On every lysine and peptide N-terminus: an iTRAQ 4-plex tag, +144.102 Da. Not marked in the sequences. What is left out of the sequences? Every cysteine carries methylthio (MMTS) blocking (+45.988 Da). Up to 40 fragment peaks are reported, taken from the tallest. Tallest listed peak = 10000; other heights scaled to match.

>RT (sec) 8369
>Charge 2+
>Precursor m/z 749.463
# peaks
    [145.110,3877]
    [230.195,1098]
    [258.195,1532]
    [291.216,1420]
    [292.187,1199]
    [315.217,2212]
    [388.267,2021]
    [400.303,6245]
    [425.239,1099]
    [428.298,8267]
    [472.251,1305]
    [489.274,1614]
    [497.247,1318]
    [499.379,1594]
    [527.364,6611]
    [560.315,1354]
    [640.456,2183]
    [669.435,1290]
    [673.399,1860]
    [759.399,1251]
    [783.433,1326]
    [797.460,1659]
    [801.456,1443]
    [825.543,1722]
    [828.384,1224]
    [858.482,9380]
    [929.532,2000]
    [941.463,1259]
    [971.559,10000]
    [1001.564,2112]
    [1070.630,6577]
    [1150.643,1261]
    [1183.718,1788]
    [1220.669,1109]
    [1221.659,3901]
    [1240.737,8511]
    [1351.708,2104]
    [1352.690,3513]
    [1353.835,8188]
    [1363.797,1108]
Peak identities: cleaved tag 145.110 | a1 230.195 | b1 258.195 | b2 315.217 | a3 400.303 | b3 428.298 | y5-NH3 472.251 | y5 489.274 | b4 527.364 | y6 560.315 | b5 640.456 | y7 673.399 | y8-H2O 783.433 | y8 801.456 | b7 825.543 | y9 858.482 | y10 971.559 | y11 1070.630 | y12 1183.718 | y13 1240.737
Proposed peptide: LGLVLGQLAGSGLR (99%)
Bond coverage: 9 of 13
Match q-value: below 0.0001
Organism: Acidithiobacillus ferrooxidans

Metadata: The sample was prepared from Acidithiobacillus ferrooxidans ATCC 53993. Sample details: strain: ATCC 53993; material: cells; itraq mix: control (114), adapted to 100 mM CdSO4 (115), 60 min shock in 75 mM CdSO4 (116). The proteins underwent trypsin digestion. Instrument used: TripleTOF 5600.